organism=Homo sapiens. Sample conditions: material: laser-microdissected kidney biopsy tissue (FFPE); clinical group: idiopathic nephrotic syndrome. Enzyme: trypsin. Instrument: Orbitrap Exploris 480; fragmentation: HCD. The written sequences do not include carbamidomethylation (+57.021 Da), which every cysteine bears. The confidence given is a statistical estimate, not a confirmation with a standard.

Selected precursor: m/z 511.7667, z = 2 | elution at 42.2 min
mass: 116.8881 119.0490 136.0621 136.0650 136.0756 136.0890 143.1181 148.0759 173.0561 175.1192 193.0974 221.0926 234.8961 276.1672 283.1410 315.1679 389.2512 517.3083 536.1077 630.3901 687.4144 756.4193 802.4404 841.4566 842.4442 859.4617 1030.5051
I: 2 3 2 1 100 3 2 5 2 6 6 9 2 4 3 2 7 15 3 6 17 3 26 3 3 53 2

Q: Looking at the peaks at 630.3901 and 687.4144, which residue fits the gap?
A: The difference is 57.0243, which corresponds to glycine (G), residue mass 57.0215.

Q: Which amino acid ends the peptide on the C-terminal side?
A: Arginine, symbol R.

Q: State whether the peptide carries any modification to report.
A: No modification to report.

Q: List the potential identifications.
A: YGDGIQLTR [high]

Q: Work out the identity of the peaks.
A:
* 136.08 = imm Y
* 173.06 = int. GD
* 175.12 = y(1)
* 193.10 = a(2)
* 221.09 = b(2)
* 276.17 = y(2)
* 389.25 = y(3)
* 517.31 = y(4)
* 630.39 = y(5)
* 687.41 = y(6)
* 802.44 = y(7)
* 841.46 = y(8)-H2O
* 842.44 = y(8)-NH3
* 859.46 = y(8)

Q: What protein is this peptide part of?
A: Desmoplakin (DSP, P15924), residues 95 to 103.

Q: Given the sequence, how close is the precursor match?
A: We calculate m/z 511.7669, so the error is -0.4 ppm.